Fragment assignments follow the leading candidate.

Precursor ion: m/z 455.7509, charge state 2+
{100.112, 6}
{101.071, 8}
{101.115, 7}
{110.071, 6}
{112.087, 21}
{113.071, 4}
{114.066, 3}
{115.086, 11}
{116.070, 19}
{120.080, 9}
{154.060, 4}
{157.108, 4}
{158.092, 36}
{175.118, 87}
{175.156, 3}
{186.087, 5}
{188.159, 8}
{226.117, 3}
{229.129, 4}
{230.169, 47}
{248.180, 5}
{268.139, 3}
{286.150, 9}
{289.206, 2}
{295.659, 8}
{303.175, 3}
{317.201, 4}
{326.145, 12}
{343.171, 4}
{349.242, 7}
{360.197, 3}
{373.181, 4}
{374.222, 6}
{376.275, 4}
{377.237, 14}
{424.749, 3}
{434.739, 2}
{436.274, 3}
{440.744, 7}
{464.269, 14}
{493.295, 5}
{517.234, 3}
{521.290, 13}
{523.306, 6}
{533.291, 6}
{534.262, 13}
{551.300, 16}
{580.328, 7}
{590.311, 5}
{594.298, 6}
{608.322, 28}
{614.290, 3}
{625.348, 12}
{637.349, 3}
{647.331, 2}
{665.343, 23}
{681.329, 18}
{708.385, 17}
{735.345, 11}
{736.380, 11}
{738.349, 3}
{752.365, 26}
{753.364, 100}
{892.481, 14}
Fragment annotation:
R-NH3 immonium 112.087
F immonium 120.080
y1-H2O 157.108
y1-NH3 158.092
y1 175.118
y2-NH3 229.129
intact tag 230.169
y3-NH3 286.150
a1 289.206
y3 303.175
b1 317.201
y4-NH3 373.181
b2 374.222
a3 493.295
b3 521.290
a4 580.328
b4-H2O 590.311
y6 594.298
b4 608.322
a5 637.349
b5-H2O 647.331
b5 665.343
a6 708.385
b6 736.380
Plausible peptides:
  (+229.16)-SGFSGAR, 0.98
Elemental formula: C36[13C]4H64N11[15N]O12; Calculated mass: 909.4871 Da; Mass error: +0.1 ppm; Intensity explained: 47%; Backbone bonds with an ion: 6 of 6; Order taken from the database: none

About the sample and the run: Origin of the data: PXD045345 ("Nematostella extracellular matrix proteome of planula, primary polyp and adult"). Sample: Nematostella vectensis. Recorded for this sample: material: decellularized mesoglea (extracellular matrix). Proteins were subjected to digestion with trypsin. Source instrument: Q Exactive.